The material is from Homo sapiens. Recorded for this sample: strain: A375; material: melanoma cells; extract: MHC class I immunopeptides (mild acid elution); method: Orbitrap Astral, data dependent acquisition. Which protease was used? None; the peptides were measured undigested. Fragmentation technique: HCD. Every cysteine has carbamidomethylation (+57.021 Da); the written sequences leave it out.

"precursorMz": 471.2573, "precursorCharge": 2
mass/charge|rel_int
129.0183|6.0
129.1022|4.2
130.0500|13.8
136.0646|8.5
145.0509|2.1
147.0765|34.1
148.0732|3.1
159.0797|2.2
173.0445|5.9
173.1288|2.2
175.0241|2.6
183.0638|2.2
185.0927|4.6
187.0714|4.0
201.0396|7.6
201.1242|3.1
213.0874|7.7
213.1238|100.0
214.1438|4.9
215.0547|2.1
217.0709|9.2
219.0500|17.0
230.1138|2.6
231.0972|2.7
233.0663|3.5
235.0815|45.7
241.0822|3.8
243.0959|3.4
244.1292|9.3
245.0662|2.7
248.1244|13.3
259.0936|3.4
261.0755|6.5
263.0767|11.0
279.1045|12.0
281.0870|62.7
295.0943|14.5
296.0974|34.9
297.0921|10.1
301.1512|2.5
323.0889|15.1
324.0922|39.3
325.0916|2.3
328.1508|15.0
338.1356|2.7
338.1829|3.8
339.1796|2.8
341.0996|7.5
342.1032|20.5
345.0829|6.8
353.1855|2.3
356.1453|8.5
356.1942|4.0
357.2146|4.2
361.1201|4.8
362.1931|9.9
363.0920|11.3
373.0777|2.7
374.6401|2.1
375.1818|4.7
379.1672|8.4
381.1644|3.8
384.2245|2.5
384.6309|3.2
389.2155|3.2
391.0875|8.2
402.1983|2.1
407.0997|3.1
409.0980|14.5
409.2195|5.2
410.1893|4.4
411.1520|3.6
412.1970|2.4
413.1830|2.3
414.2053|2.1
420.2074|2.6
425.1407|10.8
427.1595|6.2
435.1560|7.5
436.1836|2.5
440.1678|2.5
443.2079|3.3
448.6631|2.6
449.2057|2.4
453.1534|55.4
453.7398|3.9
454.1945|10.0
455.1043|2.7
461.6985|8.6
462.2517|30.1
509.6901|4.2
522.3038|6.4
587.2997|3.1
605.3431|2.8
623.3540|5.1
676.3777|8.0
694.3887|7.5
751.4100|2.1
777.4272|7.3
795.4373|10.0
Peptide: TVHAITATQ (prob. 99%)
Calculated mass: 940.4978 Da; Matched intensity: 19%; Backbone bonds with an ion: 7 of 8; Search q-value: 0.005; Organism: Homo sapiens; Precursor neutral mass: 940.500 Da
Fragment annotation:
m/z 130.0500: y1-NH3
m/z 147.0765: y1
m/z 173.1288: a2
m/z 201.1242: b2
m/z 230.1138: y2-H2O
m/z 231.0972: y2-NH3
m/z 248.1244: y2
m/z 301.1512: y3-H2O
m/z 338.1829: b3
m/z 362.1931: y7-H2O^2
m/z 389.2155: b8-H2O^2
m/z 402.1983: y4-H2O
m/z 409.2195: b4
m/z 420.2074: y4
m/z 462.2517: prec-H2O^2
m/z 522.3038: b5
m/z 587.2997: y6-NH3
m/z 605.3431: b6-H2O
m/z 623.3540: b6
m/z 676.3777: b7-H2O
m/z 694.3887: b7
m/z 777.4272: b8-H2O
m/z 795.4373: b8